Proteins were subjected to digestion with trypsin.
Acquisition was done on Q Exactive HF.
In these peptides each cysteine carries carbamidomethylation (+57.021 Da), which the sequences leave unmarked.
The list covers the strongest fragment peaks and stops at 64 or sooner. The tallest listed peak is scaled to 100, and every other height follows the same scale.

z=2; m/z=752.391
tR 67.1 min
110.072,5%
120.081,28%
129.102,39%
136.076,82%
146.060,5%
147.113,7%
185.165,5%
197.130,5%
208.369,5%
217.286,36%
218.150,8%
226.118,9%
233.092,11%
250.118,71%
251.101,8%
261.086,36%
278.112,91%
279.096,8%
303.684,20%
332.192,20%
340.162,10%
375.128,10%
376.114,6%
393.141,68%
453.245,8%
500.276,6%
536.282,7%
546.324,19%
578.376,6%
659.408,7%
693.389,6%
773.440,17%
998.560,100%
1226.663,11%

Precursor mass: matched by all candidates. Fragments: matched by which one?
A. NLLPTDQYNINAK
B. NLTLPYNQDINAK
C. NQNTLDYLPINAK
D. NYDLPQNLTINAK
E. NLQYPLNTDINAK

D (NYDLPQNLTINAK).

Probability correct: 99%
Fragment annotation: 147.11 = y1, 218.15 = y2, 332.19 = y3, 546.32 = y5, 659.41 = y6, 773.44 = y7, 998.56 = y9, 1226.66 = y11, 278.11 = b2, 393.14 = b3, 129.10 = y1-H2O, 261.09 = b2-NH3, 375.13 = b3-H2O, 376.11 = b3-NH3, 250.12 = a2, 226.12 = int(PQ), 251.10 = int(YD-CO), 279.10 = int(YD), 340.16 = int(PQN), 453.25 = int(LPQN), 136.08 = Y immonium